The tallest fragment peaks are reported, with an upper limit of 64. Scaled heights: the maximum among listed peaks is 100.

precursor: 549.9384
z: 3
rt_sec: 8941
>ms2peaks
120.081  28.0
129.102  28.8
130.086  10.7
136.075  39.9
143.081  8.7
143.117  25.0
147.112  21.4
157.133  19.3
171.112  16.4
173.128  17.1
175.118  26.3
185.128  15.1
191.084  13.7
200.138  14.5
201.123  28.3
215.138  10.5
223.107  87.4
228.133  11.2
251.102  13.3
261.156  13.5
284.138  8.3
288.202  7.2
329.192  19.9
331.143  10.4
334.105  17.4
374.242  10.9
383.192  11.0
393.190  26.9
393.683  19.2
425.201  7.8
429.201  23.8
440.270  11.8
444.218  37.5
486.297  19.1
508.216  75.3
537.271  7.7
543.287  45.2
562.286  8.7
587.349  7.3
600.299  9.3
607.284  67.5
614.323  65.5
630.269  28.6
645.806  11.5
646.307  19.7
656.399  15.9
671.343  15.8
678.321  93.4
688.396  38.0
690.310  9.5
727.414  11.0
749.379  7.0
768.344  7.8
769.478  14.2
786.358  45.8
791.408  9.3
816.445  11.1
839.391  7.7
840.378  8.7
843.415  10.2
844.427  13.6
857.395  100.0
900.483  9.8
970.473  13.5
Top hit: GLK[Carbamidomethyl]DEADALAVDAM[Oxidation]R, 35% / [Carbamidomethyl]-GLKDEADALAVDAM[Oxidation]R, 15% / GLKDE[Carbamidomethyl]ADALAVDAM[Oxidation]R, 10% / GLKD[Carbamidomethyl]EADALAVDAM[Oxidation]R, 5%
Neutral mass: 1646.793 Da
Matched peaks for the leading candidate:
* 143.117 = a2
* 157.133 = int(AL-CO)
* 171.112 = b2
* 175.118 = y1
* 185.128 = int(AL)
* 329.192 = y3-CH4SO
* 334.105 = int(DAM[Oxidation])
* 393.190 = y3
* 393.683 = b7++
* 429.201 = b8++
* 444.218 = y4-CH4SO
* 508.216 = y4
* 543.287 = y5-CH4SO
* 562.286 = b11-NH3++
* 600.299 = b5
* 607.284 = y5
* 614.323 = y6-CH4SO
* 678.321 = y6
* 768.344 = b7-H2O
* 786.358 = b7
* 791.408 = y7
* 839.391 = b8-H2O
* 844.427 = y8-H2O
* 857.395 = b8
* 970.473 = b9

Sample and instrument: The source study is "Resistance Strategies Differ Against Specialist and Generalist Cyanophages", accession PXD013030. Enzyme used for proteolysis: trypsin. These are HCD spectra acquired on Q Exactive.